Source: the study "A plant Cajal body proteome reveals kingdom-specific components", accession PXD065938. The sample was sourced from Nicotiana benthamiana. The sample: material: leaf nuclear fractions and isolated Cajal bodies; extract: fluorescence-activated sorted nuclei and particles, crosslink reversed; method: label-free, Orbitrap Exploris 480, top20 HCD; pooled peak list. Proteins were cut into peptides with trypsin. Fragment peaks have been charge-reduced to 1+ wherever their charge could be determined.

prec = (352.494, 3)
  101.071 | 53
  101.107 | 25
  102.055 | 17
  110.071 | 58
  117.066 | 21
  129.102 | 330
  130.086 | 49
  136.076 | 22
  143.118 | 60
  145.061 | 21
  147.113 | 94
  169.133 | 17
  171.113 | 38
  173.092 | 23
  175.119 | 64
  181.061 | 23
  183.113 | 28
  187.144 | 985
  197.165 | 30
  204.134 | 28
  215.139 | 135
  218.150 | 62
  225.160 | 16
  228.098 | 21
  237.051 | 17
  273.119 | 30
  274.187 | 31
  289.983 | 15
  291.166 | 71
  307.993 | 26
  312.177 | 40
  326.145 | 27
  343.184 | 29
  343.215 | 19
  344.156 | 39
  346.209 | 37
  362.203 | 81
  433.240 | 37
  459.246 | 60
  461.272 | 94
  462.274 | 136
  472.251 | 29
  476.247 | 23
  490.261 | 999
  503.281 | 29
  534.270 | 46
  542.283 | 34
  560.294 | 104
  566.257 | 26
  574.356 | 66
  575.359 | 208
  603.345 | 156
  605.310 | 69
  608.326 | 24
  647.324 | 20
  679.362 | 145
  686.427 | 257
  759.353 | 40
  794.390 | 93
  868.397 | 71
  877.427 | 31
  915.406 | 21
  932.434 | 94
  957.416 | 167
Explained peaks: 175.119 (y1+ +R); 608.326 (y4+ +YNR); 679.362 (y5+ +A); 794.390 (y6+ +D); 877.427 (y7-CH4SO+); 136.076 (imm. Y)
Ranked matches:
- NM(+15.99)DAYNRR - 0.90
Modifications: oxidation on M2
Bonds covered: 4 of 7
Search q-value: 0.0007
Measured neutral mass: 1054.460 Da
Stretches of unproven order: N1-M2, Y5-R7